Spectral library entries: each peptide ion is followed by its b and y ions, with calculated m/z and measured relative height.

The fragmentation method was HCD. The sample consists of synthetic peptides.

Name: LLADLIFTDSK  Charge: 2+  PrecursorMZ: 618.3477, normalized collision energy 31
147.113 : 289 [y_1]
227.175 : 999 [b_2]
234.145 : 155 [y_2]
298.213 : 147 [b_3]
413.239 : 182 [b_4]
450.219 : 155 [y_4]
526.324 : 104 [b_5]
597.288 : 310 [y_5]
710.372 : 330 [y_6]
786.476 : 91 [b_7]
823.456 : 160 [y_7]
938.483 : 262 [y_8]
1009.520 : 891 [y_9]
1122.604 : 149 [y_10]

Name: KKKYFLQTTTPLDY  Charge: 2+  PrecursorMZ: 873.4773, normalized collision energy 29
182.081 : 67 [y_1]
257.197 : 96 [b_2]
297.108 : 173 [y_2]
385.292 : 59 [b_3]
410.192 : 52 [y_3]
468.787 : 10 [b_7(2+)]
507.245 : 999 [y_4]
519.311 : 17 [b_8(2+)]
548.355 : 54 [b_4]
569.835 : 27 [b_9(2+)]
608.293 : 145 [y_5]
620.358 : 147 [b_10(2+)]
668.885 : 94 [b_11(2+)]
695.424 : 99 [b_5]
709.340 : 9 [y_6]
725.427 : 261 [b_12(2+)]
782.940 : 445 [b_13(2+)]
808.508 : 143 [b_6]
810.388 : 23 [y_7]
936.567 : 149 [b_7]
938.447 : 20 [y_8]
1037.614 : 76 [b_8]
1051.531 : 11 [y_9]
1138.662 : 94 [b_9]
1239.710 : 456 [b_10]
1449.846 : 32 [b_12]
1489.757 : 17 [y_12]
1564.873 : 18 [b_13]

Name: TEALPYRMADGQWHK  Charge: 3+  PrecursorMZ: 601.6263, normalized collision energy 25
147.113 : 28 [y_1]
231.098 : 410 [b_2]
284.172 : 28 [y_2]
302.135 : 372 [b_3]
328.169 : 10 [y_5(2+)]
415.219 : 60 [b_4]
416.222 : 9 [b_7(2+)]
470.251 : 16 [y_3]
564.772 : 5 [y_9(2+)]
646.304 : 17 [y_10(2+)]
655.331 : 66 [y_5]
694.830 : 999 [y_11(2+)]
751.372 : 224 [y_12(2+)]
770.358 : 22 [y_6]
786.891 : 997 [y_13(2+)]
828.883 : 5 [b_14(2+)]
851.412 : 65 [y_14(2+)]
962.476 : 5 [b_8]

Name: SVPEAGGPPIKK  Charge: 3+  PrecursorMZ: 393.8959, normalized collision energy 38
147.113 : 999 [y_1]
187.108 : 252 [b_2]
275.208 : 329 [y_2]
388.292 : 118 [y_3]
485.345 : 231 [y_4]
582.397 : 200 [y_5]
696.440 : 147 [y_7]
767.477 : 234 [y_8]
896.520 : 132 [y_9]

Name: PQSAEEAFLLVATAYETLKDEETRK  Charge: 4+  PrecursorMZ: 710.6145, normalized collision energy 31
226.119 : 68 [b_2]
303.214 : 5 [y_2]
313.151 : 32 [b_3]
384.188 : 30 [b_4]
404.262 : 48 [y_3]
453.238 : 7 [y_7(2+)]
509.780 : 6 [y_8(2+)]
513.230 : 63 [b_5]
528.602 : 8 [y_13(3+)]
533.304 : 21 [y_4]
552.281 : 7 [y_14(3+)]
585.304 : 21 [y_15(3+)]
622.998 : 24 [y_16(3+)]
624.825 : 35 [y_10(2+)]
642.273 : 109 [b_6]
662.347 : 53 [y_5]
706.357 : 214 [y_11(2+)]
713.310 : 371 [b_7]
741.875 : 227 [y_12(2+)]
777.374 : 60 [y_6]
792.399 : 584 [y_13(2+)]
819.423 : 82 [y_21(3+)]
827.918 : 999 [y_14(2+)]
860.378 : 456 [b_8]
877.452 : 859 [y_15(2+)]
905.469 : 44 [y_7]
933.994 : 448 [y_16(2+)]
973.463 : 318 [b_9]
990.536 : 109 [y_17(2+)]
1018.553 : 22 [y_8]
1064.070 : 19 [y_18(2+)]
1086.547 : 112 [b_10]
1119.600 : 30 [y_9]
1248.643 : 18 [y_10]
1411.706 : 16 [y_11]
1482.743 : 6 [y_12]

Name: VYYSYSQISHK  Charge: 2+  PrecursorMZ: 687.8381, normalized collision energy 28
147.113 : 72 [y_1]
263.139 : 739 [b_2]
284.172 : 87 [y_2]
371.204 : 213 [y_3]
426.202 : 121 [b_3]
431.725 : 43 [y_7(2+)]
475.241 : 72 [y_8(2+)]
484.288 : 82 [y_4]
513.234 : 66 [b_4]
556.772 : 615 [y_9(2+)]
612.346 : 60 [y_5]
638.304 : 309 [y_10(2+)]
676.298 : 7 [b_5]
699.378 : 378 [y_6]
862.442 : 336 [y_7]
891.388 : 8 [b_7]
949.474 : 748 [y_8]
1004.472 : 18 [b_8]
1091.504 : 5 [b_9]
1112.537 : 999 [y_9]
1228.563 : 19 [b_10]
1275.600 : 81 [y_10]

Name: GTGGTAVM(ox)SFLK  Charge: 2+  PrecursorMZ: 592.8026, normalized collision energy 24
147.113 : 326 [y_1]
159.076 : 376 [b_2]
216.098 : 66 [b_3]
260.197 : 165 [y_2]
273.119 : 231 [b_4]
374.167 : 228 [b_5]
406.223 : 40 [y_7(2+)]
407.265 : 73 [y_3]
445.204 : 150 [b_6]
456.747 : 75 [y_8(2+)]
485.257 : 79 [y_9(2+)]
494.297 : 229 [y_4]
513.768 : 452 [y_10(2+)]
544.273 : 218 [b_7]
564.292 : 171 [y_11(2+)]
641.333 : 623 [y_5]
691.308 : 44 [b_8]
740.401 : 948 [y_6]
811.438 : 999 [y_7]
912.486 : 369 [y_8]
969.507 : 269 [y_9]
1026.529 : 788 [y_10]
1038.492 : 59 [b_11]

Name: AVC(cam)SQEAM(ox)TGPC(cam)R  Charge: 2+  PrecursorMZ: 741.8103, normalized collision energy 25
171.113 : 107 [b_2]
175.119 : 73 [y_1]
331.143 : 341 [b_3]
335.150 : 14 [y_2]
404.676 : 2 [y_7(2+)]
418.175 : 56 [b_4]
432.202 : 230 [y_3]
469.197 : 2 [y_8(2+)]
489.224 : 322 [y_4]
533.226 : 31 [y_9(2+)]
546.234 : 87 [b_5]
576.742 : 30 [y_10(2+)]
590.271 : 331 [y_5]
656.758 : 999 [y_11(2+)]
675.277 : 141 [b_6]
706.292 : 46 [y_12(2+)]
737.307 : 228 [y_6]
746.314 : 72 [b_7]
808.344 : 367 [y_7]
893.349 : 82 [b_8]
937.387 : 353 [y_8]
994.397 : 64 [b_9]
1051.418 : 42 [b_10]
1065.445 : 158 [y_9]
1148.471 : 3 [b_11]
1152.477 : 334 [y_10]
1308.502 : 17 [b_12]
1312.508 : 134 [y_11]